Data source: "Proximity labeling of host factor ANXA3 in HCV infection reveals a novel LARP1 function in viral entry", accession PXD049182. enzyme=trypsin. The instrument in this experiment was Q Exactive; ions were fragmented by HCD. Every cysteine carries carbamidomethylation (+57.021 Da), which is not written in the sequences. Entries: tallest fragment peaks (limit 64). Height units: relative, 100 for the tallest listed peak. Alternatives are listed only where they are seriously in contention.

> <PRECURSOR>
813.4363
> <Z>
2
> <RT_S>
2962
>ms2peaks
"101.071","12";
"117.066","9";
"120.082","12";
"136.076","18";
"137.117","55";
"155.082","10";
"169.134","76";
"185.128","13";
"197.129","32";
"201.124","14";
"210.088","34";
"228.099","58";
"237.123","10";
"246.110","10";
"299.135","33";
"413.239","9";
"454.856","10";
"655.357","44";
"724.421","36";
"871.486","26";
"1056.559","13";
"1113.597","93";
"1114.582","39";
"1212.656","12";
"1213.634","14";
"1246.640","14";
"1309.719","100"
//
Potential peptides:
* GSTAPVGGGAFPTIVER[+10.0083] (0.99)
Modified residues: a heavy SILAC label on R17
Mass error: +8.1 ppm
Intensity explained: 73%
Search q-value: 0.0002
From protein: Protein disulfide-isomerase A6 (PDIA6, Q15084)
Protein positions: 393-409
Residues the ladder does not order: G1-T3, G8-A10, P12-I14, V15-E16
Identified fragments: {"117.066": "a2+", "120.082": "imm(F)", "169.134": "PV-CO internal", "185.128": "y1+", "197.129": "PV internal", "228.099": "b3-H2O+", "246.110": "b3+", "299.135": "b4-H2O+", "413.239": "y3+", "655.357": "y13++", "724.421": "y6+", "871.486": "y7+", "1056.559": "y10+", "1113.597": "y11+", "1212.656": "y12+", "1213.634": "b14+", "1309.719": "y13+"}